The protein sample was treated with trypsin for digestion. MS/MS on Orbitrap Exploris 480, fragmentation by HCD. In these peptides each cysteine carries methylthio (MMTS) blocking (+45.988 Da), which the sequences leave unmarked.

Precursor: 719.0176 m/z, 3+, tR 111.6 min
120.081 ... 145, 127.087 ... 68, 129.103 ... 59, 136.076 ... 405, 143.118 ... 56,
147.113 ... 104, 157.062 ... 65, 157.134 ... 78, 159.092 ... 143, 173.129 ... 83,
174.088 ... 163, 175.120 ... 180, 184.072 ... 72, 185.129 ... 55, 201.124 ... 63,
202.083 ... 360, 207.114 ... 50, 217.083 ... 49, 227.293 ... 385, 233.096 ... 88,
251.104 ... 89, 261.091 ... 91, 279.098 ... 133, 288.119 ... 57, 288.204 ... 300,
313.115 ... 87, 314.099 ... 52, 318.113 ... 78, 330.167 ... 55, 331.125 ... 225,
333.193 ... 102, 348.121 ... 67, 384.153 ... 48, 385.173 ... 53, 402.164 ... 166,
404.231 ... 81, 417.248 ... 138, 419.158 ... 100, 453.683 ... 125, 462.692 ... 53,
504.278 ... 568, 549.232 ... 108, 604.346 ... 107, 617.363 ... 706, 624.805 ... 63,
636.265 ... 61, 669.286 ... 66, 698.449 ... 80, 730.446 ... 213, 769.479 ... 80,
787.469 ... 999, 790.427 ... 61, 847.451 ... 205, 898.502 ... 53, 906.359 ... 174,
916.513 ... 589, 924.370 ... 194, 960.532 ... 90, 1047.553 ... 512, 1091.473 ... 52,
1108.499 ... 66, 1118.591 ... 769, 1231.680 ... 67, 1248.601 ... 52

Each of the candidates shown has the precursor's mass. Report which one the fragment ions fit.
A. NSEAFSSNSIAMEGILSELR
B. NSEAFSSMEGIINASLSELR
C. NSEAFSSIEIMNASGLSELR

Option A: NSEAFSSNSIAMEGILSELR. b and y ions with a match: 18 for A, 10 for B and 10 for C.

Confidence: 0.99
What each peak is: imm F at 120.08; int. IA-CO at 157.13; int. SI-CO at 173.13; a2 at 174.09; y1 at 175.12; b2-H2O at 184.07; int. IA at 185.13; int. SI at 201.12; b2 at 202.08; int. SE at 217.08; int. ME-CO at 233.10; int. ME at 261.09; int. SEA at 288.12; y2 at 288.20; b3-H2O at 313.12; b3-NH3 at 314.10; int. MEG at 318.11; int. LSE at 330.17; b3 at 331.13; b4-H2O at 384.15; b4 at 402.16; y3 at 417.25; y4 at 504.28; b5 at 549.23; y5 at 617.36; b6 at 636.27; y6 at 730.45; y7 at 787.47; y8-H2O at 898.50; b9-H2O at 906.36; y8 at 916.51; b9 at 924.37; y9 at 1047.55; b11-NH3 at 1091.47; b11 at 1108.50; y10 at 1118.59; y11 at 1231.68